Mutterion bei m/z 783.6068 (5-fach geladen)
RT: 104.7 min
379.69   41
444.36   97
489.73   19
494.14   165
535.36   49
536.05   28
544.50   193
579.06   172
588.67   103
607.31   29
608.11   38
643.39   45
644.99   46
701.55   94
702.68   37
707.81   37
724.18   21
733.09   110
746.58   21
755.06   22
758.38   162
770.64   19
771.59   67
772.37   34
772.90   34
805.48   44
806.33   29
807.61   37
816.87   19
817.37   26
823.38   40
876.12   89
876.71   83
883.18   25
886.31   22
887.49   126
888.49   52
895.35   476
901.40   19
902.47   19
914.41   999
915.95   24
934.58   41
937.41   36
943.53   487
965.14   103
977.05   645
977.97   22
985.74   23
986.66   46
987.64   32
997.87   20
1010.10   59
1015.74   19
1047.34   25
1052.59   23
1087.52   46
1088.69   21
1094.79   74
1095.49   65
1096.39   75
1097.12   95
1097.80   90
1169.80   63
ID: [+304.2071]-ALVIGEVTSGGC[+57.0215]QPPQTYHVDDTHLYITIPTAR (99%)
Modified residues: a TMTpro tag on the N-terminus and carbamidomethylation on C12
Calculated monoisotopic mass: 3913.0005 Da
Matched intensity: 67%
Backbone bonds with an ion: 12 of 32
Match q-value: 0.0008
Species: Mus musculus
Fragment matches: 444.36: y4, 494.14: b7(2+), 544.50: b8(2+), 588.67: b3, 701.55: b4, 702.68: b4+i, 758.38: y13(2+) or b5, 771.59: y7, 876.71: y15(2+), 887.49: b6, 888.49: b6+i, 895.35: y23(3+), 914.41: y24(3+), 934.58: y8, 943.53: y25(3+), 977.05: y26(3+), 986.66: b7, 987.64: b7+i, 1169.80: y20(2+)

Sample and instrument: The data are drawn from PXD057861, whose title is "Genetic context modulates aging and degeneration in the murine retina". The analysed material came from Mus musculus. Experimental condition: material: retina; mixed conditions: nine mouse strains at 4, 12 and 18 months, both sexes, plus pooled carrier channel. Protease: trypsin. How were the spectra acquired? On Orbitrap Eclipse, using CID. Low-resolution MS/MS; allow 0.5 m/z on fragment masses.